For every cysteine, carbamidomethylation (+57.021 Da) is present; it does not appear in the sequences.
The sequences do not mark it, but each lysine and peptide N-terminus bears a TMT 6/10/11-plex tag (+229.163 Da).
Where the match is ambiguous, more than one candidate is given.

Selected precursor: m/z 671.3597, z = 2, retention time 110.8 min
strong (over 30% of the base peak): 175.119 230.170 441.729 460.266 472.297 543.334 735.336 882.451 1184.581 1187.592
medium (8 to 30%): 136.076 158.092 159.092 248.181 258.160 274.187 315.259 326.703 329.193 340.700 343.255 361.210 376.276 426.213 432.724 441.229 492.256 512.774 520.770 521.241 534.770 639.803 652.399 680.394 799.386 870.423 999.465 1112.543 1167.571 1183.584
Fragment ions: 175.12 y1, 274.19 y2, 460.27 y3, 799.39 y6, 870.42 y7, 999.47 y8, 343.26 b1, 472.30 b2, 543.33 b3, 680.39 b4, 340.70 b4^2, 882.45 b6, 441.73 b6^2, 534.77 b7^2, 158.09 y1-NH3, 432.72 b6-H2O^2, 315.26 a1, 652.40 a4, 159.09 imm W, 230.17 cleaved tag
Rank 1: LEAHSDWVR (99%)
Modified residues: only the fixed ones; Explained intensity: 66%; Backbone bonds with an ion: 7 of 8; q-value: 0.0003; Protein match: Protein SEC13 homolog (SEC13, P55735); Position in protein: 208-216; Neutral mass: 1340.705 Da; Order taken from the database: S5-D6

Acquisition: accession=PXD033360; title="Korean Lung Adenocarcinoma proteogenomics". The sample derives from Homo sapiens. The sample: material: lung tissue; clinical group: never-smoker lung adenocarcinoma without EGFR or ALK alteration; extract: tryptic peptides, high-pH reversed-phase fraction, global proteome; fraction: 11. The protein sample was treated with trypsin for digestion. Fragment spectra were generated by HCD and measured on Q Exactive.